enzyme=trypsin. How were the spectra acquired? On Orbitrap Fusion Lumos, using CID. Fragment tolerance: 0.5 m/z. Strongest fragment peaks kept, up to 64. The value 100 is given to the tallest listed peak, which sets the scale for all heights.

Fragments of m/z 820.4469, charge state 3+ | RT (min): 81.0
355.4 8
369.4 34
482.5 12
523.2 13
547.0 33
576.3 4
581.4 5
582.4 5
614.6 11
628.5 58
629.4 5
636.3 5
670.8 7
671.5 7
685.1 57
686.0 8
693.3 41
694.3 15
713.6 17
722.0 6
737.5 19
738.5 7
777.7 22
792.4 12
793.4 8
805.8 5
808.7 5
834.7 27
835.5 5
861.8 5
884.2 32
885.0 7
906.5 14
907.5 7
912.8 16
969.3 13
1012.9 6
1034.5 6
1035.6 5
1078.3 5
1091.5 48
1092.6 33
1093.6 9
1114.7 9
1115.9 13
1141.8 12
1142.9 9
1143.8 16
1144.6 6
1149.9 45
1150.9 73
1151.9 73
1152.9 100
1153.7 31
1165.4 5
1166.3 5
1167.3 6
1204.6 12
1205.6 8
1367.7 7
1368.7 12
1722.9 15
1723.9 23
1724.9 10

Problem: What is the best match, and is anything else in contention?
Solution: [+304.2071]-K[+304.2071]PEEYIGQNVGLSTC[+57.0215]R
Match probability: 99%

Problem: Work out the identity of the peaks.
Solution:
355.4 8 ?
369.4 34 b1^2
482.5 12 b3^2
523.2 13 y4
547.0 33 b4^2
576.3 4 ?
581.4 5 ?
582.4 5 ?
614.6 11 ?
628.5 58 b5^2
629.4 5 ?
636.3 5 y5
670.8 7 ?
671.5 7 ?
685.1 57 b6^2
686.0 8 ?
693.3 41 y6
694.3 15 y6+i
713.6 17 b7^2
722.0 6 ?
737.5 19 b1
738.5 7 b1+i
777.7 22 b8^2
792.4 12 y7
793.4 8 y7+i
805.8 5 ?
808.7 5 ?
834.7 27 b9^2
835.5 5 ?
861.8 5 y15^2
884.2 32 b10^2
885.0 7 ?
906.5 14 y8
907.5 7 y8+i
912.8 16 b11^2
969.3 13 b12^2
1012.9 6 b13^2
1034.5 6 y9
1035.6 5 y9+i
1078.3 5 ?
1091.5 48 y10
1092.6 33 y10+i
1093.6 9 ?
1114.7 9 ?
1115.9 13 ?
1141.8 12 ?
1142.9 9 ?
1143.8 16 ?
1144.6 6 ?
1149.9 45 ?
1150.9 73 ?
1151.9 73 ?
1152.9 100 ?
1153.7 31 ?
1165.4 5 ?
1166.3 5 ?
1167.3 6 ?
1204.6 12 y11
1205.6 8 y11+i
1367.7 7 y12
1368.7 12 b6
1722.9 15 y15
1723.9 23 ?
1724.9 10 ?

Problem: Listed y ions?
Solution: y4, y5, y6, y7, y8, y9, y10, y11, y12 and y15.